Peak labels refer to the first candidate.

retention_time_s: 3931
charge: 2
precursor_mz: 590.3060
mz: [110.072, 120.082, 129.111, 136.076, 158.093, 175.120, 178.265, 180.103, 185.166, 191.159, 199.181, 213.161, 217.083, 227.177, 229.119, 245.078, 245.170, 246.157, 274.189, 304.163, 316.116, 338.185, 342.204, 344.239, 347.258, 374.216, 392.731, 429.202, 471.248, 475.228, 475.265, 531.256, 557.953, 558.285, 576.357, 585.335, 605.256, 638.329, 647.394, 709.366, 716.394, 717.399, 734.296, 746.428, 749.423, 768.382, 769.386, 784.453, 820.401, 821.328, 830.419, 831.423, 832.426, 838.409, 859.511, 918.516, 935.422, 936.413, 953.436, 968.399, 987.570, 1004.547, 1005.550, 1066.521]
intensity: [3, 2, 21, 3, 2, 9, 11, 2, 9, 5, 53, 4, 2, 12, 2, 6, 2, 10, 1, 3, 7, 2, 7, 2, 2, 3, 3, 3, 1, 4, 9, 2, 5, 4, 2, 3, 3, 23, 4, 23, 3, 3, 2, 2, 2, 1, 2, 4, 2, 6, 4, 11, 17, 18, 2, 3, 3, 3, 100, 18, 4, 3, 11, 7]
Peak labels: y1 (175.120); y2 (246.157); y3 (374.216); y4 (475.265); y5 (638.329); y6 (709.366); y7 (838.409); y8 (953.436); y9 (1066.521); b2 (227.177); b3 (342.204); b4 (471.248); y1-17 (158.093); y7-18 (820.401); y8-18 (935.422); y8-17 (936.413); a2 (199.181); internal DE-28 (217.083); internal ID (229.119); internal DE (245.078); internal DEA (316.116); internal IDEA (429.202); imm. Y (136.076)
Likeliest peptide: LIDEAYTQAR
Certainty: firm, 99%
Modifications: none | Molecular formula: C51H82N14O18 | Theoretical neutral mass: 1178.5932 Da | Explained intensity: 61% | Protein match: ATP-dependent zinc metalloprotease FtsH (ftsH, Q2K4M2) | Location: 558-567 | Species: Rhizobium etli | Neutral mass: 1178.597 Da | Residues the ladder does not order: none
Probably co-isolated: VIFSEGEDER (2+, m/z 590.78): b2 (213.161); y2 (304.163); y5 (605.256); y6 (734.296); y7 (821.328); y8 (968.399)

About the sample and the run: The biological source of the sample is Rhizobium etli CFN 42. Cells lysed in urea/CHAPS, reduced, alkylated with IAA, ethanol-precipitated, lysines chemically acetylated, trypsin-digested, SDC removed; nano-LC-MS/MS on Orbitrap, MaxQuant label-free identification. Recorded for this sample: strain: CFN42; material: bacteroids from root nodules; setting: symbiosis with Phaseolus vulgaris; time: 18 days post-inoculation. Protein digestion was performed with trypsin. MS/MS on LTQ, fragmentation by HCD.